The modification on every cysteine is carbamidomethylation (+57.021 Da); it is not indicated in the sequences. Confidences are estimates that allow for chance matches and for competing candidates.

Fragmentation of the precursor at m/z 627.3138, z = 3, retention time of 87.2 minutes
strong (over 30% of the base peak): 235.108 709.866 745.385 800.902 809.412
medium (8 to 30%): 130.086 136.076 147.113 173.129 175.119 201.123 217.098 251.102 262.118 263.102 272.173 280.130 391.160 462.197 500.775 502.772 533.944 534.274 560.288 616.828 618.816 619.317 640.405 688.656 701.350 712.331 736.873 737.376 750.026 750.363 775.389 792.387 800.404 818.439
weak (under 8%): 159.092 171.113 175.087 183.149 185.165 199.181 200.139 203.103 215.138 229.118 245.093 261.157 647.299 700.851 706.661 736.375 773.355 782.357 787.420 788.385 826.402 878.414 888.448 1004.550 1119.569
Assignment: DFQAWLDTKKEEQNK, confident, 99%
Modifications: none | Chemical formula: C83H126N22O28 | Share of listed intensity explained: 59% | Precursor neutral mass: 1878.920 Da | Residues the ladder does not order: D1-F2, T8-K9, E11-Q13
Ion assignments:
a2	235.108
y12 2+	745.385
y13-NH3 2+	800.902
y11 2+	709.866
y13 2+	809.412
b2	263.102
y10 2+	616.828
b3	391.160
int(LD-CO)	201.123
y1	147.113
y13-H2O 2+	800.404
y9 2+	560.288
y12-NH3 2+ iso1	737.376
y11-NH3 2+	701.350
y8 2+	502.772
b4	462.197
y6	775.389
y1-NH3	130.086
y12-NH3 2+	736.873
int(LD)	229.118
Imm-W	159.092
y9	1119.569
b2-H2O	245.093
y12-H2O 2+	736.375
y2	261.157
y5	647.299
y8	1004.550

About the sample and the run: The sample was obtained from Homo sapiens. Sample details: material: glioblastoma cell line cells. Fragmentation used: HCD.